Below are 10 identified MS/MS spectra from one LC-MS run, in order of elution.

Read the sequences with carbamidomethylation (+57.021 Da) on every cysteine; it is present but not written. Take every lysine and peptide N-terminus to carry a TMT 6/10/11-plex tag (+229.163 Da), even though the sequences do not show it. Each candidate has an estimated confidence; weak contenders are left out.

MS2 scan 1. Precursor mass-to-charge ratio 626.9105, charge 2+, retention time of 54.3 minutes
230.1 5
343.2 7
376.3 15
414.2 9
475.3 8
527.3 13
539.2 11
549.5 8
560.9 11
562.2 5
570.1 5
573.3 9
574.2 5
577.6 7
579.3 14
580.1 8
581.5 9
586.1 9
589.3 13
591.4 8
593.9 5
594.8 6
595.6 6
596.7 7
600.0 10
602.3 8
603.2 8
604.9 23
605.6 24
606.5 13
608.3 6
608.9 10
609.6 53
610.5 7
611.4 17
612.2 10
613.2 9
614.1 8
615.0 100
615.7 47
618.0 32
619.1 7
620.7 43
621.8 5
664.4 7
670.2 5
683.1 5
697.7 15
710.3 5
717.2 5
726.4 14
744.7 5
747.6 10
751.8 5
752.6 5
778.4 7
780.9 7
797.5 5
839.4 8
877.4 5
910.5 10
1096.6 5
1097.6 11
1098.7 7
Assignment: LALHNVK
Confidence in the match: 90%
Elemental formula: C52[13C]8H103N13[15N]2O13
Monoisotopic mass: 1251.8069 Da
Assignments:
618.0  parent-H2O^2
376.3  y1
726.4  y4
589.3  y3
527.3  b3
910.5  y6
414.2  b2
475.3  y2
839.4  y5
664.4  b4
343.2  b1
778.4  b5
877.4  b6

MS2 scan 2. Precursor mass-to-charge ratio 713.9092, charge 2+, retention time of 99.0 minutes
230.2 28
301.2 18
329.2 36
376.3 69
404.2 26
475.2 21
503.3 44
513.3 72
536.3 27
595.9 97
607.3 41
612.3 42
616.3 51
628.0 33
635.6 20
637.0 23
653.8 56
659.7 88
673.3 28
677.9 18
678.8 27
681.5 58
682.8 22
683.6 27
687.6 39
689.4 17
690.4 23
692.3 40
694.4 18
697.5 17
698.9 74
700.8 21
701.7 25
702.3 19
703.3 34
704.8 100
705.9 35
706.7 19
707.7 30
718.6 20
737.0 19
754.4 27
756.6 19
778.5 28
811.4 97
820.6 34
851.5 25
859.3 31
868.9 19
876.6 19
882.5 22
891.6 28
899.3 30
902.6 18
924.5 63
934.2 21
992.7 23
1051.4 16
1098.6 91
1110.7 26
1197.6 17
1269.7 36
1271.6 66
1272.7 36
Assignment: SSVLGFACK
Confidence in the match: 99%
Elemental formula: C58[13C]8H109N13[15N]2O17S
Monoisotopic mass: 1425.8056 Da
Assignments:
704.8  parent-H2O^2
811.4  y5
376.3  y1
924.5  y6
616.3  b4
503.3  b3
607.3  y3
820.6  b6
891.6  b7
673.3  b5
754.4  y4
536.3  y2
404.2  b2
1110.7  y8
475.2  a3
1051.4  b8

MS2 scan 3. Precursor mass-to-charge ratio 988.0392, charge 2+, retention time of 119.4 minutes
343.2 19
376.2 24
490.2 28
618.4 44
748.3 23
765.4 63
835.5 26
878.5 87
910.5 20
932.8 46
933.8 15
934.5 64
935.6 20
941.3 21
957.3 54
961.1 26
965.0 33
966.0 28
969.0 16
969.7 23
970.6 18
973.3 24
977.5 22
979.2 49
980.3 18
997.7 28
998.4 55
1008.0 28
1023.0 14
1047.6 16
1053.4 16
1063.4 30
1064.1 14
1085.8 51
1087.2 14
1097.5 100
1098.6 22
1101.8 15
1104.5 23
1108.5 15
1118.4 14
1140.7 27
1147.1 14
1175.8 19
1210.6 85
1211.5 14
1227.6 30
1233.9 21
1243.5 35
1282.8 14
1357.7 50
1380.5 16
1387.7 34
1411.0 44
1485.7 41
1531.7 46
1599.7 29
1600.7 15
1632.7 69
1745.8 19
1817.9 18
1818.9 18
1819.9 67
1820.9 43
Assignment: LTGSCSYVLFQNK
Confidence in the match: 99%
Elemental formula: C83[13C]8H145N19[15N]2O25S
Monoisotopic mass: 1974.0650 Da
Assignments:
1097.5  b8
878.5  y5
1210.6  b9
1632.7  y12
765.4  y4
998.4  b7
1357.7  b10
979.2  parent-H2O^2
1531.7  y11
618.4  y3
1485.7  b11
1387.7  y9
1227.6  y8
1599.7  b12
490.2  y2
1140.7  y7
835.5  b6
376.2  y1
748.3  b5
977.5  y6
1098.6  b8 13C
343.2  b1
1600.7  b12 13C
1211.5  b9 13C

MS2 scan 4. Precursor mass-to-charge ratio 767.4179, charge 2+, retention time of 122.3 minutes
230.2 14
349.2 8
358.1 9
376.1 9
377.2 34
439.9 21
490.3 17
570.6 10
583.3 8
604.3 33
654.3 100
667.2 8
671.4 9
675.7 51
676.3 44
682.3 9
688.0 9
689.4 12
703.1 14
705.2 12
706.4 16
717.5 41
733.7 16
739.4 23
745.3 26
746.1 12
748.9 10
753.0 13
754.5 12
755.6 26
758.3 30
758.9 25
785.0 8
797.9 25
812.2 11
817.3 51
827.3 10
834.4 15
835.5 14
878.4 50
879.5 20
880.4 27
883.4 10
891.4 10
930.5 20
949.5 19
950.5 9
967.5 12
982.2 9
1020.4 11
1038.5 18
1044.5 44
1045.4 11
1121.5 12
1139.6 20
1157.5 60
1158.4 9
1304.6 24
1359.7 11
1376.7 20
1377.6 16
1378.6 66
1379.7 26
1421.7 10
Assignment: FLNIYSATYGR
Confidence in the match: 99%
Elemental formula: C69[13C]4H109N16[15N]O19
Monoisotopic mass: 1532.8190 Da
Assignments:
654.3  y6
1157.5  y10
817.3  y7
1044.5  y9
717.5  b4
377.2  b1
604.3  b3
758.3  parent-H2O^2
880.4  b5
1139.6  b8
930.5  y8
949.5  b6-H2O
1038.5  b7
490.3  b2
967.5  b6
689.4  a4
1121.5  b8-H2O
1020.4  b7-H2O
1045.4  y9 13C
1359.7  b10
1158.4  y10 13C
349.2  a1

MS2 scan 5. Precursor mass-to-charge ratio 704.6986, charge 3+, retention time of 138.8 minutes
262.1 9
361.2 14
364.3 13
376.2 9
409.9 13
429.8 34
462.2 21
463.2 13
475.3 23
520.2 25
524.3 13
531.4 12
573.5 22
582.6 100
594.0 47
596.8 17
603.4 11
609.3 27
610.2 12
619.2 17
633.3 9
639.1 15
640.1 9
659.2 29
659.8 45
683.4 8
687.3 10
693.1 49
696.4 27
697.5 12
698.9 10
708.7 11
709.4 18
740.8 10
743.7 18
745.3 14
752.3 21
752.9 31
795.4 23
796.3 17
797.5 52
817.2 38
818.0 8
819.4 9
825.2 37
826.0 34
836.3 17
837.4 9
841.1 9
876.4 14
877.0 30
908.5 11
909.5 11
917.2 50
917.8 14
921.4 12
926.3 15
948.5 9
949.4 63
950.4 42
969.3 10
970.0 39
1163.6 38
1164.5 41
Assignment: CAAGSCIPSAIVSFTVSR
Confidence in the match: 99%
Elemental formula: C87[13C]4H151N24[15N]O28S2
Monoisotopic mass: 2111.0706 Da
Assignments:
582.6  y11^2
949.4  b7
917.2  b16-H2O^2
594.0  b10-H2O^2
950.4  b7 13C
1163.6  y11
609.3  y5
696.4  y6
795.4  y7
573.5  y11-H2O^2
462.2  y4
752.3  b13^2
709.4  b12^2
836.3  b6
639.1  y12^2
361.2  y3
876.4  b15^2
697.5  y6 13C
921.4  a7
610.2  y5 13C
908.5  y8
698.9  parent-H2O^3
262.1  y2
837.4  b6 13C

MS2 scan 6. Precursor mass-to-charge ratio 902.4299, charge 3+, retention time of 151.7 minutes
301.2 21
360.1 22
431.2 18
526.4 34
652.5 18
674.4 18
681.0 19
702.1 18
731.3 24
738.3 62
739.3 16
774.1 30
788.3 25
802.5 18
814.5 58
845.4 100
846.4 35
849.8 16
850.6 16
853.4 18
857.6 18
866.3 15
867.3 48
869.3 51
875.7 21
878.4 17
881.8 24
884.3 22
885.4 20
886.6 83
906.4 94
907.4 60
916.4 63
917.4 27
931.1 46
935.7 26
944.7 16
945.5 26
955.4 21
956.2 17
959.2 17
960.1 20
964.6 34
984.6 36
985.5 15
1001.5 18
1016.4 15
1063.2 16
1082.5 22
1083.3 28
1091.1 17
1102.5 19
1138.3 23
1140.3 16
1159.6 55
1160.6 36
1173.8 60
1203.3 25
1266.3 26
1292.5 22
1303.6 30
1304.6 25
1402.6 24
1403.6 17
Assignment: APGAPDPAPGGWGWGWAGGGGWAGGAR
Confidence in the match: 90%
Elemental formula: C122[13C]4H170N35[15N]O32
Monoisotopic mass: 2704.2886 Da
Assignments:
845.4  y10
906.4  b8
886.6  b16-H2O^2
916.4  y11
738.3  b6
907.4  b8 13C
1173.8  b23^2
1159.6  y13
931.1  b17^2
1160.6  y13 13C
984.6  y21^2
846.4  y10 13C
526.4  b4
774.1  b14^2
1303.6  b12
917.4  y11 13C
1266.3  b26^2
1304.6  b12 13C
788.3  y9
1203.3  y26^2
731.3  y8
1402.6  y15
1138.3  b22^2
360.1  y4
301.2  b1
1102.5  y12
681.0  b13^2
702.1  y15^2
802.5  b15^2
431.2  y5
674.4  y7
1403.6  y15 13C
878.4  a8
739.3  b6 13C
1016.4  b20^2

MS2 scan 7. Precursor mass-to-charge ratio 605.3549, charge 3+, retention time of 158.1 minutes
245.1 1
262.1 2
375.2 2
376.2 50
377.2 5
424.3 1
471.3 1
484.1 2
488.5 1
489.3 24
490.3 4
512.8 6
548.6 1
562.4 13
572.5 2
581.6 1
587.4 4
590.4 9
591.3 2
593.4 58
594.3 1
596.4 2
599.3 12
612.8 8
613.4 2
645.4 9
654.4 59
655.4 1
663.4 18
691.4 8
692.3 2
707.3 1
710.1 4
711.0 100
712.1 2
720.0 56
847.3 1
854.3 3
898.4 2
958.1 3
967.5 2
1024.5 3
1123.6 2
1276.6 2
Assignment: FSDGAFLGVTTLK
Confidence in the match: 99%
Elemental formula: C79[13C]8H138N16[15N]2O23
Monoisotopic mass: 1813.0391 Da
Assignments:
711.0  b12-H2O^2
654.4  b11-H2O^2
720.0  b12^2
376.2  y1
489.3  y2
663.4  b11^2
562.4  b9^2
599.3  parent-H2O^3
590.4  y3
691.4  y4
612.8  b10^2
512.8  b8^2
490.3  y2 13C
1024.5  b8
854.3  b6
967.5  b7
1123.6  b9
484.1  b7^2
692.3  y4 13C
591.3  y3 13C
707.3  b5

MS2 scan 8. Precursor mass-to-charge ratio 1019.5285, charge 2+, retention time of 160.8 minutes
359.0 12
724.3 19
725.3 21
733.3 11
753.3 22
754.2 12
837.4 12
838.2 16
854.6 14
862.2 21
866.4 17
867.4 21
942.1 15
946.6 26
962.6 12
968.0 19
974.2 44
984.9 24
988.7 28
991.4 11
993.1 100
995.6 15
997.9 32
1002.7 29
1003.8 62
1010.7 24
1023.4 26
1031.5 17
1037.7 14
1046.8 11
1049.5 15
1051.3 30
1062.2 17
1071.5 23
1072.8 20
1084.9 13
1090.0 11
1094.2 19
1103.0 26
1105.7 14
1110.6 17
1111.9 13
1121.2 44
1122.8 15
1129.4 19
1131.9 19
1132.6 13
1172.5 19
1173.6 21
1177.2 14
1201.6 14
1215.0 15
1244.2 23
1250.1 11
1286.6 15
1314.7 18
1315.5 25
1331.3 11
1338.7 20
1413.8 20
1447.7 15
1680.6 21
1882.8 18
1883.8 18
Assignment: ESFCITSFLCSTK
Confidence in the match: 90%
Elemental formula: C84[13C]8H146N18[15N]2O27S2
Monoisotopic mass: 2037.0317 Da
Assignments:
1010.7  parent-H2O^2
1071.5  y7
753.3  b4
725.3  a4
1172.5  y8
724.3  y4
1314.7  b9
866.4  b5
1201.6  b8
754.2  b4 13C
837.4  y5
359.0  b1

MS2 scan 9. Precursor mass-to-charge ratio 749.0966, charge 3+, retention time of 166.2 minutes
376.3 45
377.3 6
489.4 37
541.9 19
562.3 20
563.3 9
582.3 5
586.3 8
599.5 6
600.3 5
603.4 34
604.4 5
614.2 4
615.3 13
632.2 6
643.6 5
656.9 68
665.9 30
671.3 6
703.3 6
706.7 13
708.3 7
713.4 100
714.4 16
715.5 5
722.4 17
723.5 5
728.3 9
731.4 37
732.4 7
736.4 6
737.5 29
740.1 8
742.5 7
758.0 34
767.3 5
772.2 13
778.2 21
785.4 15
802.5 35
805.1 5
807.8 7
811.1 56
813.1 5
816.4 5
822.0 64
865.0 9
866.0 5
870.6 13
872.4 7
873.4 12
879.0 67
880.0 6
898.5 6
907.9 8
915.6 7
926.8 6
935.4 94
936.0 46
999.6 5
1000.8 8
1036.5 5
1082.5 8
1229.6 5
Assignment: HPQLDYVFTLAQNLK
Confidence in the match: 99%
Elemental formula: C99[13C]8H167N23[15N]2O27
Monoisotopic mass: 2244.2672 Da
Assignments:
713.4  y10^2 or y4-H2O
935.4  b14^2
656.9  b9-H2O^2
879.0  b13^2
822.0  b12^2
376.3  y1
731.4  y4
489.4  y2
802.5  y5
603.4  y3
758.0  b11^2
665.9  b9^2
541.9  b7^2
722.4  b10^2
785.4  y5-NH3
615.3  b8^2
1082.5  b7
732.4  y4 13C
915.6  y6
898.5  y6-NH3
377.3  y1 13C
604.4  y3 13C
582.3  y8^2
999.6  y7-NH3
1229.6  b8

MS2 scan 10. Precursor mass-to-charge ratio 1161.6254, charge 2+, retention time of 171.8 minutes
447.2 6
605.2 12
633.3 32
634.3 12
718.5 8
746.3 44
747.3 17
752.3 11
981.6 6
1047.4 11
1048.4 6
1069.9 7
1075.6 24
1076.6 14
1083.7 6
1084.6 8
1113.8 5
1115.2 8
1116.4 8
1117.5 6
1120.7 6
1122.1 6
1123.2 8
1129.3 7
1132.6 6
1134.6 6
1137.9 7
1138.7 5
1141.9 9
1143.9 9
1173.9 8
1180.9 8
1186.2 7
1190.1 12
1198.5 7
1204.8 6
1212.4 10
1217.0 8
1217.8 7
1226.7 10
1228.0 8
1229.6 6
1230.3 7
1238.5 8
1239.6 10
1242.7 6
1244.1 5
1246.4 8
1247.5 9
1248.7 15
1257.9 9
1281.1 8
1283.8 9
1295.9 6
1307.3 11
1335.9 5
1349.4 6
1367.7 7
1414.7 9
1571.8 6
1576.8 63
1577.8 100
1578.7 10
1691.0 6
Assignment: CGWIPIQYPIISECK
Confidence in the match: 90%
Elemental formula: C101[13C]8H170N22[15N]2O27S2
Monoisotopic mass: 2321.2318 Da
Assignments:
1576.8  y11
746.3  b4
633.3  b3
1075.6  y7
747.3  b4 13C
1076.6  y7 13C
605.2  a3
634.3  b3 13C
752.3  y4
1247.5  b8
1084.6  b7
1238.5  y8
1229.6  b8-H2O
447.2  b2

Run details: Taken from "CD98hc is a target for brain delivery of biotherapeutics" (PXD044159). The sample was obtained from Homo sapiens. Proteolysis was carried out with trypsin. The spectra come from Orbitrap Fusion, and fragmentation was by CID. The fragment scans are low resolution (about ±0.5 m/z).